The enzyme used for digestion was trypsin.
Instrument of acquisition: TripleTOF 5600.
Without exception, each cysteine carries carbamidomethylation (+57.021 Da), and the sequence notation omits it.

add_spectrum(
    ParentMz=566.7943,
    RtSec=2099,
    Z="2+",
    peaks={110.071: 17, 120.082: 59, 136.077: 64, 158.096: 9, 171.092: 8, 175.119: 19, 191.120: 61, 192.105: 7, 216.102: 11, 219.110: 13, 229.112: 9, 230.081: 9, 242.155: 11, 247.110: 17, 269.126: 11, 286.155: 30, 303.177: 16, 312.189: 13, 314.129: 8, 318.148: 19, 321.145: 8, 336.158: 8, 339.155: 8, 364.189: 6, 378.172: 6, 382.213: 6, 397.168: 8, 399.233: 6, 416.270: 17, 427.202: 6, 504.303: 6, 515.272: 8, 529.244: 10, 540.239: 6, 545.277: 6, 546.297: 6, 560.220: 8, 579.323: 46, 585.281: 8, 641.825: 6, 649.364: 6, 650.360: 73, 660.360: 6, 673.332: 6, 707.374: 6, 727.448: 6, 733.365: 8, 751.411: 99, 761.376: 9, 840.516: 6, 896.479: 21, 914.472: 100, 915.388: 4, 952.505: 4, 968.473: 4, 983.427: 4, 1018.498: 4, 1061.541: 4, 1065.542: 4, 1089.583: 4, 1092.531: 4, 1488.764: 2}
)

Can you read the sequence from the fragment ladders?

The precursor at m/z 566.7943, charge 2+, has a neutral mass of 1131.574 Da.

y series, reading in from the C-terminus, initial value water plus a proton (19.018):
y1 175.119: +156.101 = R
y2 303.177: +128.058 = Q
y4 579.323: +276.146 = a gap that may be L/I + Y (this step gives no order)
y5 650.360: +71.037 = A
y6 751.411: +101.051 = T
y7 914.472: +163.061 = Y
y8 1061.541: +147.069 = F
From the final y ion to the full peptide (MH+): 71.04 = A

Together the steps give AFYTA[276.146]QR, with each open stretch written as its mass.

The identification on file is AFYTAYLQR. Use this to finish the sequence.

YL weighs 276.147, for the gap of 276.146.
The peptide's calculated mass is 1131.571 Da.

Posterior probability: 0.99
Matched peaks: y7 914.472, y6 751.411, y5 650.360, imm Y 136.077, a2 191.120, imm F 120.082, y4 579.323, y1 175.119, y2 303.177, b2 219.110, int(YTA) 336.158, y3-NH3 399.233, y8 1061.541